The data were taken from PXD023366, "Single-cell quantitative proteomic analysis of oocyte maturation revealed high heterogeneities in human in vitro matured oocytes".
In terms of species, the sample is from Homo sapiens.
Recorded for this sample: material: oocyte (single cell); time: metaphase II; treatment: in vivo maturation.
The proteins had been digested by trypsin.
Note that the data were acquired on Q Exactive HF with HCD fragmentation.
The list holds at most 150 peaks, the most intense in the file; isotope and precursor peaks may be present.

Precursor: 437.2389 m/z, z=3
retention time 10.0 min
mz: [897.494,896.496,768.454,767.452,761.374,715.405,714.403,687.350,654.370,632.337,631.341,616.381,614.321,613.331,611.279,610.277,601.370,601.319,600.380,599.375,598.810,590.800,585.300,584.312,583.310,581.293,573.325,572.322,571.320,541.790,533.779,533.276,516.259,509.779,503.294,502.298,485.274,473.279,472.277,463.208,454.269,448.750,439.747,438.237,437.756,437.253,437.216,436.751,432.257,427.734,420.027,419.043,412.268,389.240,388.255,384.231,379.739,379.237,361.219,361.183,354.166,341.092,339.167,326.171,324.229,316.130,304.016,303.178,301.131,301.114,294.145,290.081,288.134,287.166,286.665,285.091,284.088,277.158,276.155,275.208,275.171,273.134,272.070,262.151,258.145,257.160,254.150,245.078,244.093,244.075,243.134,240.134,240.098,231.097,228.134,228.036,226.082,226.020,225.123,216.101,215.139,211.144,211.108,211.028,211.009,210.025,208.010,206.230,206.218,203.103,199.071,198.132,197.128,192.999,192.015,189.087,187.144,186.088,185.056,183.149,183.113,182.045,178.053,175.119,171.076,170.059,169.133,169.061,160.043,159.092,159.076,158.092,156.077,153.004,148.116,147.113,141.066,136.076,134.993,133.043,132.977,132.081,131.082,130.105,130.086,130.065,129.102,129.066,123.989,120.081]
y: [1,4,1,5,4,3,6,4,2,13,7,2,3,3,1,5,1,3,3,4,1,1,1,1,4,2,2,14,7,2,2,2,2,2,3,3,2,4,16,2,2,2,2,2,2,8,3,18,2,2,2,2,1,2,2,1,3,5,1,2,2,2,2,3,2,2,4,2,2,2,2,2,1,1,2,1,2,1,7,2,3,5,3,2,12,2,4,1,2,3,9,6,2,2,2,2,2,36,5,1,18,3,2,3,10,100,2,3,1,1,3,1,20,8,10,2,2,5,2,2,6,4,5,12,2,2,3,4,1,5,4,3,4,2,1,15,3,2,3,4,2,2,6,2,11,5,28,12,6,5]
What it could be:
* LNWELNQHKK	0.90
Chemical formula: C59H92N18O16 | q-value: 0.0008 | Source protein: Zinc finger protein 840 (ZNF840P, A6NDX5) | Position in protein: 456-465 | Species: Homo sapiens | Stretches of unproven order: N6-Q7
Labelled peaks: y1-H2O 129.10, y1-NH3 130.09, y1-H2O isotope 130.11, y1 147.11, y1 isotope 148.12, immonium W 159.09, b2-NH3 211.11, b2 228.13, y4-NH3 2+ 262.15, y2 275.21, y6 2+ 384.23, y3 412.27, y7-H2O 2+ 439.75, y7 2+ 448.75, y8-NH3 2+ 533.28, y8-NH3 2+ isotope 533.78, y8 2+ 541.79, y9 2+ 598.81, y5 654.37, y6 767.45, y6 isotope 768.45, y7 896.50, y7 isotope 897.49